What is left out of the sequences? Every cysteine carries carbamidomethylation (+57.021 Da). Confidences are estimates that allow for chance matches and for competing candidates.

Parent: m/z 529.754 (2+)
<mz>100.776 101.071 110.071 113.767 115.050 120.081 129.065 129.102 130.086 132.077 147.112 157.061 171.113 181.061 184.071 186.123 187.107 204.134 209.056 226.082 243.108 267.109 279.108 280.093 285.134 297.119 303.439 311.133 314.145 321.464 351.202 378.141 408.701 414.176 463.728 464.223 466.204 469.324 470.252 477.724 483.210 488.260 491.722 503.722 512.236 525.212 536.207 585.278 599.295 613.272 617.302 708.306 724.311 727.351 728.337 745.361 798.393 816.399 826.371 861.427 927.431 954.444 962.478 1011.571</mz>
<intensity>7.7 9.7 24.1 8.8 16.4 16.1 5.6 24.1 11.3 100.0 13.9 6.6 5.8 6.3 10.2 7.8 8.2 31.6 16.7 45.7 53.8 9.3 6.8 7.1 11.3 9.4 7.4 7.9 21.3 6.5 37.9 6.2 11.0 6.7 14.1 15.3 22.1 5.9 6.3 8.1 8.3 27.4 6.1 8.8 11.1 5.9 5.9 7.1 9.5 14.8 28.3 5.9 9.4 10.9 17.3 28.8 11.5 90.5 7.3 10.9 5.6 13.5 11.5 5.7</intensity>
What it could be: {"NQAQEHFGK": "99%"}
Modified residues: none; Calculated monoisotopic mass: 1057.4941 Da; Bonds covered: 7 of 8; Taxon: Homo sapiens; Observed mass: 1057.493 Da; Order taken from the database: N1-Q2
Explained peaks:
147.112: y1+
204.134: y2+
351.202: y3+
488.260: y4+
617.302: y5+
745.361: y6+
816.399: y7+
408.701: y7++
243.108: b2+
314.145: b3+
708.306: b6+
129.102: y1-H2O+
130.086: y1-NH3+
186.123: y2-H2O+
187.107: y2-NH3+
470.252: y4-H2O+
599.295: y5-H2O+
727.351: y6-H2O+
728.337: y6-NH3+
798.393: y7-H2O+
927.431: y8-NH3+
463.728: y8-H2O++
464.223: y8-NH3++
226.082: b2-NH3+
297.119: b3-NH3+
267.109: EH internal
285.134: HF internal
414.176: EHF internal
466.204: AQEH internal
101.071: imm. Q
110.071: imm. H
120.081: imm. F

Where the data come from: Species listed for the study: Homo sapiens and Mycobacterium tuberculosis H37Rv. Sample conditions: material: exhaled breath condensate; extract: total protein, trypsin digest. Proteins were proteolysed with trypsin. Spectrometer: Q Exactive HF-X.